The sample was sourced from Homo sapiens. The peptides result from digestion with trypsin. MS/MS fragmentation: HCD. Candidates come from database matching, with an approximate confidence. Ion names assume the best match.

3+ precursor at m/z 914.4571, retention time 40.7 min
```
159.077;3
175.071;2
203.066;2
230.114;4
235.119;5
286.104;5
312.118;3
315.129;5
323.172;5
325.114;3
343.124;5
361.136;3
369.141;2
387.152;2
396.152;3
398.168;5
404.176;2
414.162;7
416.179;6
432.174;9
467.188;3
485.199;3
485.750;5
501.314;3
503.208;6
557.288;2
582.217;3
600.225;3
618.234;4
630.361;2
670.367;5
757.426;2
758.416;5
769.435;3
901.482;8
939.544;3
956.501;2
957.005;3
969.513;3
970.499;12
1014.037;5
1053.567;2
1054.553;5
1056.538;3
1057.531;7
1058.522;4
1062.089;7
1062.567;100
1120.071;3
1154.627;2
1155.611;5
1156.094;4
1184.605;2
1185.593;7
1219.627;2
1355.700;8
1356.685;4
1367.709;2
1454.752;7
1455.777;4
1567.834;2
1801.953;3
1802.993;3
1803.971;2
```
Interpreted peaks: y5 = 501.31 | y6 +Q[Deamidated] = 630.36 | y7 +Q = 758.42 | y9 +PD = 970.50 | y9 2+ = 485.75 | y10 +S = 1057.53 | y11 +Q = 1185.59 | y13 +GI = 1355.70 | y14 +V = 1454.75 | y15 +I = 1567.83 | y17 +PH = 1801.95 | y17 2+ = 901.48 | y19 2+ +PQ = 1014.04 | y20 2+ +P = 1062.57 | y21 2+ +D = 1120.07 | y22 2+ +A = 1155.61 | y24 2+ +GA = 1219.63 | b2 +DS = 203.07 | b4 +TG = 361.14 | b5 +A = 432.17 | b6 +A = 503.21 | b7 +D = 618.23 | y18-H2O 2+ = 956.50 | y18-NH3 2+ = 957.01 | y20-H2O 2+ = 1053.57 | b3-H2O = 286.10 | b4-H2O = 343.12 | b5-H2O = 414.16 | b6-H2O = 485.20 | b7-H2O = 600.23 | a2 = 175.07 | a5 = 404.18 | int(TG) = 159.08 | int(TGA) = 230.11 | int(PH) = 235.12 | int(GAAD) = 315.13 | int(PPQ) = 323.17 | int(PPQPHI) = 670.37
Shortlist:
1. DSTGAADPPQPHIVGIQSPDQQ[Deamidated]AALAR, strong, 90%
2. DSTGAADPPQPHIVGIQSPDQ[Deamidated]QAALAR, very weak, 5%
The doubt is over which residue is modified.
PTMs: deamidation on Q22
Elemental formula: C116H185N35O42
Theoretical neutral mass: 2740.3416 Da
Precursor error: +2.9 ppm
Bonds covered: 17 of 26
Source protein: Evolutionarily conserved signaling intermediate in Toll pathway, mitochondrial (ECSIT, Q9BQ95)
Residues: 252-278
Neutral mass: 2740.349 Da
Residues the ladder does not order: D1-S2, P9-Q10, P11-H12, G15-I16, P19-D20, A23-R27